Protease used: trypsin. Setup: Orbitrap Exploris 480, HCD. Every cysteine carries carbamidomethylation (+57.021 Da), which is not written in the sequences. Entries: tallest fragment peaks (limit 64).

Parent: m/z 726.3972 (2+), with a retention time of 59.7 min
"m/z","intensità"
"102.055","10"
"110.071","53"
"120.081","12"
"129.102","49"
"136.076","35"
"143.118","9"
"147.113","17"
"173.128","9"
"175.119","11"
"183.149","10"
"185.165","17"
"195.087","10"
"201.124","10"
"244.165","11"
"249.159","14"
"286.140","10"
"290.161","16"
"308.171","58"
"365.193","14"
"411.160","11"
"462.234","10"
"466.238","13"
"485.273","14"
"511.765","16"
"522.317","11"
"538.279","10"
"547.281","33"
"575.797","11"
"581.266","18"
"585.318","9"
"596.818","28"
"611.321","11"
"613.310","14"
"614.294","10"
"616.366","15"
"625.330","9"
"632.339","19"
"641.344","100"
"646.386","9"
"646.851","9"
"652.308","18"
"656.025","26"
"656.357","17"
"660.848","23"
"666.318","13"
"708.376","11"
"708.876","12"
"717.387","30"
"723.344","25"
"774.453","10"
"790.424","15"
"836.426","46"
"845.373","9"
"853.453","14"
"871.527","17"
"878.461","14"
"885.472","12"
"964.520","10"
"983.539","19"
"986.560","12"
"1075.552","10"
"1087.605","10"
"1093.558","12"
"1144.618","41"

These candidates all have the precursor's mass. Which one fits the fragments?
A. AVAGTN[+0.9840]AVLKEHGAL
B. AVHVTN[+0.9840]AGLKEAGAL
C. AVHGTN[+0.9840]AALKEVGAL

Answer: C
Counting the matched b and y ions gives 4 for A, 6 for B and 19 for C.

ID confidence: 99%
Annotation: 102.06 [immonium E], 110.07 [immonium H], 143.12 [a2], 195.09 [internal HG], 286.14 [internal EVG], 290.16 [b3-H2O], 308.17 [b3], 365.19 [b4], 411.16 [internal HGTN[+0.9840]], 466.24 [b5], 538.28 [b11-H2O(2+)], 547.28 [b11(2+)], 581.27 [b6], 596.82 [b12(2+)], 616.37 [y6], 625.33 [b13(2+)], 632.34 [y13-H2O(2+)], 641.34 [y13(2+)], 652.31 [b7], 660.85 [b14(2+)], 717.39 [prec-H2O(2+)], 723.34 [b8], 836.43 [b9], 871.53 [y9], 964.52 [b10], 986.56 [y10], 1075.55 [b11-H2O], 1087.61 [y11], 1093.56 [b11], 1144.62 [y12]